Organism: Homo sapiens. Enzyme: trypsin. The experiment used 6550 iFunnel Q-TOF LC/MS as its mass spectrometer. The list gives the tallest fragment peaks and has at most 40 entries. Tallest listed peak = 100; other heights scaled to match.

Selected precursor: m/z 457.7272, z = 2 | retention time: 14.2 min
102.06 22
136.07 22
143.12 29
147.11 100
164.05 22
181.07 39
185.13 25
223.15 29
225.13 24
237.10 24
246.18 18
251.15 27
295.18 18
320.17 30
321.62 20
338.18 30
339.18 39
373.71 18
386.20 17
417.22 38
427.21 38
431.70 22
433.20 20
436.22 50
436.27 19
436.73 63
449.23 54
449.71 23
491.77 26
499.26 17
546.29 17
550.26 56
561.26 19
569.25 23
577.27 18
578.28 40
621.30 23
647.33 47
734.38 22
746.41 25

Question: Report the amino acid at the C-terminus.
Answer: Arginine, written R.

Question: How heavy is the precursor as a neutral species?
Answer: Result 913.440 Da; calc: (m/z − 1.00728) × 2.

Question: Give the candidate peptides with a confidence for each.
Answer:
#1 [Carbamyl]-HLAPDYR, 0.85

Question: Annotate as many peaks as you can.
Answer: 338.18 -> y2 | 550.26 -> y4 | 621.30 -> y5 | 734.38 -> y6 | 181.07 -> b1 | 577.27 -> b5 | 320.17 -> y2-H2O | 136.07 -> immonium Y